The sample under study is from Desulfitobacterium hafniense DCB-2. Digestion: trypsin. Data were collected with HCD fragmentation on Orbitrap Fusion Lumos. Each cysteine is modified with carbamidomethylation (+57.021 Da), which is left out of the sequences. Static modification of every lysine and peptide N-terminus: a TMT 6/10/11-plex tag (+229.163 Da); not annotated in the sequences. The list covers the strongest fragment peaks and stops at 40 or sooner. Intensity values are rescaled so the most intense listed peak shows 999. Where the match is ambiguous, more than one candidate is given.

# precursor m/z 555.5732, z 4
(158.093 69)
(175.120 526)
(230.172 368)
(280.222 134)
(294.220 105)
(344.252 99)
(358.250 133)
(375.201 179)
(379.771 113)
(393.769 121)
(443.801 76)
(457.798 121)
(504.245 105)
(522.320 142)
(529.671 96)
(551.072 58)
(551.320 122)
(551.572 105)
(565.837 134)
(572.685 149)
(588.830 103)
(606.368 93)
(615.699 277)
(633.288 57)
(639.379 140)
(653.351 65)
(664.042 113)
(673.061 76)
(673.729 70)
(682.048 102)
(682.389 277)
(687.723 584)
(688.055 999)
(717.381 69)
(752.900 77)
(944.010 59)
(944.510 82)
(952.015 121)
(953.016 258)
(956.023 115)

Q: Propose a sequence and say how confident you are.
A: KQAQESVKEEAER [very high, 99%]

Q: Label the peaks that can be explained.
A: 158.093 (y1-NH3); 175.120 (y1); 230.172 (tag ion); 294.220 (b1++); 358.250 (b2++); 375.201 (y3); 393.769 (b3++); 457.798 (b4++); 504.245 (y4); 522.320 (b5++); 529.671 (b8+++); 551.072 (p-H2O++++); 551.320 (p-NH3++++); 551.572 (p-NH3++++ M+1); 565.837 (b6++); 572.685 (b9+++); 588.830 (y8++); 606.368 (b7-H2O++); 615.699 (b10+++); 633.288 (y5); 639.379 (b11+++); 653.351 (y9++); 682.389 (b12+++); 717.381 (y10++); 752.900 (y11++)

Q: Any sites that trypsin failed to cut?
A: 2, located after K1 and K8.

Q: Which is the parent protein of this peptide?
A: Small ribosomal subunit protein uS2 (rpsB, B8FRG5), residues 74 to 86.

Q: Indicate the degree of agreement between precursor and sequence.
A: The mass error is +5.0 ppm, as the calculated m/z is 555.5704.

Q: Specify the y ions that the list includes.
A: y1, y3, y4, y5, y8, y9, y10 and y11.